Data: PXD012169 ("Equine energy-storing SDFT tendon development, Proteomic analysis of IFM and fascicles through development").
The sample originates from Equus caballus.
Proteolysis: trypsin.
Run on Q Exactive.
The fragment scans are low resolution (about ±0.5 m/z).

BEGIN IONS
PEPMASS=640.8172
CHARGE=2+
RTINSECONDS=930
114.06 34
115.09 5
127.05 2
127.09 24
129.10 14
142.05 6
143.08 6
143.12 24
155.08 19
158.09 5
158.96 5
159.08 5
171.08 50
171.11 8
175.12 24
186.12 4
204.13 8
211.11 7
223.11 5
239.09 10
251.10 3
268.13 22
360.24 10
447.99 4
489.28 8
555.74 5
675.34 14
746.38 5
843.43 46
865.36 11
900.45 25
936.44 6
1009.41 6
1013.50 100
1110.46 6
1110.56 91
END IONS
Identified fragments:
175.12  y1 +R
843.43  y8
1013.50  y10 +GP[Oxidation]
1110.56  y11 +P
555.74  y11++
171.08  b2 +GL
268.13  b3 +P
158.09  y1-NH3
251.10  b3-NH3
143.12  a2
Possible identities: {"GLPGP[Oxidation]P[Oxidation]GPQGESR": "25%", "GLP[Oxidation]GPP[Oxidation]GPQGESR": "20%", "GLP[Oxidation]GPPGP[Oxidation]QGESR": "10%", "GLPGP[Oxidation]PGP[Oxidation]QGESR": "10%"}
Observed mass: 1279.620 Da